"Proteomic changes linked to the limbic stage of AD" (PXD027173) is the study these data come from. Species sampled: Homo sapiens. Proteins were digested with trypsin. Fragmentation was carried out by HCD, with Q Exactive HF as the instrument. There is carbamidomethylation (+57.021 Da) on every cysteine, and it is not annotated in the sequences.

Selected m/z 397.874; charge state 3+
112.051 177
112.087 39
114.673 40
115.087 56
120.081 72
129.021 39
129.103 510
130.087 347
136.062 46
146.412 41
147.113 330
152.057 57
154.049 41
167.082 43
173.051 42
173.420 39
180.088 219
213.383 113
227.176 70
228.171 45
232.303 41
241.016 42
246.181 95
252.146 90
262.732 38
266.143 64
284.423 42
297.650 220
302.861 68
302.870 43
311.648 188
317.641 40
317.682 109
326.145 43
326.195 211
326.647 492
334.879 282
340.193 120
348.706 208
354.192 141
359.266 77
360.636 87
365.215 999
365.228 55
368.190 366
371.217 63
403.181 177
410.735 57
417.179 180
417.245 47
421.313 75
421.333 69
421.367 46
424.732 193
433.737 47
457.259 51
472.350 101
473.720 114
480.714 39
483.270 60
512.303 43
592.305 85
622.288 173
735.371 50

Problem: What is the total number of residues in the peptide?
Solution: Residue count: 9.

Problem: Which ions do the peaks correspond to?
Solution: 147.11 [y1], 246.18 [y2], 359.27 [y3], 472.35 [y4], 360.64 [b5++], 417.18 [b6++], 473.72 [b7++], 129.10 [y1-H2O], 130.09 [y1-NH3], 228.17 [y2-H2O], 622.29 [b5-H3PO4], 311.65 [b5-H3PO4++], 735.37 [b6-H3PO4], 368.19 [b6-H3PO4++], 424.73 [b7-H3PO4++], 365.22 [precursor-H3PO4+++], 227.18 [internal LL], 112.09 [imm R-NH3]

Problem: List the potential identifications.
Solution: VRCS[Phospho]HLLVK
Certainty: 0.99

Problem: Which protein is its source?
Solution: Peptidyl-prolyl cis-trans isomerase NIMA-interacting 1 (PIN1, Q13526), residues 55 to 63.